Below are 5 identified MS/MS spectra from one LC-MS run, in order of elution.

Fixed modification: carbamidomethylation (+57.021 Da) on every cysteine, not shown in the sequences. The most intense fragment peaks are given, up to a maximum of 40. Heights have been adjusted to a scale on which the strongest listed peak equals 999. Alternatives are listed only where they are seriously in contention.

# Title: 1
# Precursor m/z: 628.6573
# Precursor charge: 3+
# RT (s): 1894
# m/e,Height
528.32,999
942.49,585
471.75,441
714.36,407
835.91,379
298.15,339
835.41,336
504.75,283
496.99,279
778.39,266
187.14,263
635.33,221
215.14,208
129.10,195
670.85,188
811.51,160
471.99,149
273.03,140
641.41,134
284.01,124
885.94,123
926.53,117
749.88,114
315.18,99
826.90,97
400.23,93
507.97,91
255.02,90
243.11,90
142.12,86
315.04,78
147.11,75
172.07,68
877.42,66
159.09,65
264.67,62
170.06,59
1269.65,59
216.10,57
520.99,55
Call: LTNGASAGNGDDGLIPQRK
Chance of being right: 99%
Next best: none
Molecular formula: C77H130N26O29
Precursor neutral mass: 1882.950 Da
Order not fixed by the main ion series: G8-D11, G13-L14, P16-R18
Annotation: 129.10 (y1-H2O+); 147.11 (y1+); 172.07 (NG internal); 187.14 (a2+); 215.14 (b2+); 216.10 (TN internal); 243.11 (NGA internal); 264.67 (y4++); 528.32 (y4+); 635.33 (y12++); 641.41 (y5+); 670.85 (y13++); 714.36 (y14++); 749.88 (y15++); 778.39 (y16++); 811.51 (y7+); 826.90 (y17-NH3++); 835.41 (y17++); 835.91 (y17++ 13C); 877.42 (y18-NH3++); 885.94 (y18++); 926.53 (y8+); 942.49 (p++); 1269.65 (y12+)

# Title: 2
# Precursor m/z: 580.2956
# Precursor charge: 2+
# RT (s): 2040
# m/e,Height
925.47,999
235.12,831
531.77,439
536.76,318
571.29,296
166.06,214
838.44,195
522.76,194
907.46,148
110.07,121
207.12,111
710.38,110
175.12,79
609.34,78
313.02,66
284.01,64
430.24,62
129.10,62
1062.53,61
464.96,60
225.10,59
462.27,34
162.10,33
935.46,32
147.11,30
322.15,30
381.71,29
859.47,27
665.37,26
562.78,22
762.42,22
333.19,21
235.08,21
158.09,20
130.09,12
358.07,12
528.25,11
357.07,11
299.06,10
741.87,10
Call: PHSQTFSSIR
Chance of being right: 99%
Next best: none
Molecular formula: C50H78N16O16
Protein match: SLAIN motif-containing protein 1 (SLAIN1, Q8ND83)
Residues: 350-359
Precursor neutral mass: 1158.577 Da
Order not fixed by the main ion series: S7-I9
Annotation: 110.07 (H immonium); 158.09 (y1-NH3+); 175.12 (y1+); 207.12 (a2+); 225.10 (HS internal); 235.12 (b2+); 322.15 (b3+); 462.27 (y4+); 522.76 (y9-H2O++); 531.77 (y9++); 571.29 (p-H2O++); 609.34 (y5+); 710.38 (y6+); 838.44 (y7+); 907.46 (y8-H2O+); 925.47 (y8+); 1062.53 (y9+)

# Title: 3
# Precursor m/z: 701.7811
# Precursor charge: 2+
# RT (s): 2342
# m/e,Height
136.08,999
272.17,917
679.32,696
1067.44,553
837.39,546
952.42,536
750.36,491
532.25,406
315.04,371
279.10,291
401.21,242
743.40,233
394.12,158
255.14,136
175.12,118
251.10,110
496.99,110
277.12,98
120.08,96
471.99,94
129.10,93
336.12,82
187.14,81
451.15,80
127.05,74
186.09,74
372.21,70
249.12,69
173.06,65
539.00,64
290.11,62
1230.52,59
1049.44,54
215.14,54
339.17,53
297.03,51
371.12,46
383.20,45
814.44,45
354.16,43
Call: GDYDDSAFMEPR
Chance of being right: 99%
Next best: none
Molecular formula: C59H83N15O23S
Precursor neutral mass: 1401.548 Da
Order not fixed by the main ion series: G1-D2
Annotation: 120.08 (F immonium); 136.08 (Y immonium); 173.06 (b2+); 175.12 (y1+); 251.10 (DY-CO internal); 255.14 (y2-NH3+); 272.17 (y2+); 279.10 (DY internal); 336.12 (b3+); 383.20 (y3-H2O+); 394.12 (DYD internal); 401.21 (y3+); 451.15 (b4+); 532.25 (y4+); 679.32 (y5+); 750.36 (y6+); 837.39 (y7+); 952.42 (y8+); 1049.44 (y9-H2O+); 1067.44 (y9+); 1230.52 (y10+)

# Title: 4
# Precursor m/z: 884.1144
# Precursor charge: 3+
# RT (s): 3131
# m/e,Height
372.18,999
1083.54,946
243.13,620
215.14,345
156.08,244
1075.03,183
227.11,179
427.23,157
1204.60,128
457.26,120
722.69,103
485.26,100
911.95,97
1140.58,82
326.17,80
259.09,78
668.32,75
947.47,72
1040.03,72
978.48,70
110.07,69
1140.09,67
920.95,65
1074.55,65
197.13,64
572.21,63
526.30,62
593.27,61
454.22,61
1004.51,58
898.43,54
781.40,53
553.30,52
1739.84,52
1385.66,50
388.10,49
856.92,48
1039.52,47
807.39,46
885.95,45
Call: IEEIPLDQVDIDKENEMLVTVAH
Chance of being right: 99%
Next best: none
Molecular formula: C115H188N28O41S
Protein match: Ubiquitin carboxyl-terminal hydrolase 7 (USP7, Q93009)
Residues: 972-994
Precursor neutral mass: 2649.321 Da
Order not fixed by the main ion series: I1-E2, P5-L6, D10-I11, D12-L18, T20-V21
Annotation: 110.07 (H immonium); 156.08 (y1+); 215.14 (a2+); 227.11 (y2+); 243.13 (b2+); 259.09 (EE internal); 326.17 (PLD internal); 372.18 (b3+); 427.23 (y4+); 454.22 (PLDQ internal); 457.26 (a4+); 485.26 (b4+); 526.30 (y5+); 553.30 (PLDQV internal); 668.32 (PLDQVD internal); 807.39 (y14++); 856.92 (y15++); 911.95 (y16-H2O++); 920.95 (y16++); 978.48 (y17++); 1075.03 (y19-NH3++); 1083.54 (y19++); 1204.60 (y21++); 1385.66 (y12+)

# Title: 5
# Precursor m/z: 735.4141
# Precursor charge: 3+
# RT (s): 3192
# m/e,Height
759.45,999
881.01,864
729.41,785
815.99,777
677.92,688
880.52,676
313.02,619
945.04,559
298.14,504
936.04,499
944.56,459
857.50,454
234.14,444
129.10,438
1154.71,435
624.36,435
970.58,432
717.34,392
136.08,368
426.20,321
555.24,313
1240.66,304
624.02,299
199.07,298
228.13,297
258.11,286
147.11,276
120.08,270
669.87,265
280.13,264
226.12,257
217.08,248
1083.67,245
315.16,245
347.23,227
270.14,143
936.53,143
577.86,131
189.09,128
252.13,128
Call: ESVQELYSIAIIKPDAVISK picked at isotope +1
Chance of being right: 90%
Next best: none
Molecular formula: C100H167N23O32
Protein match: Thioredoxin domain-containing protein 3 (NME8, Q8N427)
Residues: 149-168
Precursor neutral mass: 2203.220 Da (M+1 peak)
Order not fixed by the main ion series: E1-S2, V3-Q4, S8-I9, P14-V17
Annotation: 129.10 (y1-H2O+); 136.08 (Y immonium); 147.11 (y1+); 189.09 (a2+); 199.07 (b2-H2O+); 217.08 (b2+); 228.13 (VQ internal); 234.14 (y2+); 258.11 (QE internal); 298.14 (b3-H2O+); 315.16 (SVQ internal); 347.23 (y3+); 426.20 (b4-H2O+); 555.24 (b5-H2O+); 577.86 (y11++); 677.92 (y13++); 729.41 (y7+); 759.45 (y14++); 815.99 (y15++); 857.50 (y8+); 880.52 (y16++); 881.01 (y16++ 13C); 936.04 (y17-NH3++); 970.58 (y9+); 1083.67 (y10+); 1154.71 (y11+)

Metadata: Species sampled: Homo sapiens. The technique used to fragment the peptides was HCD.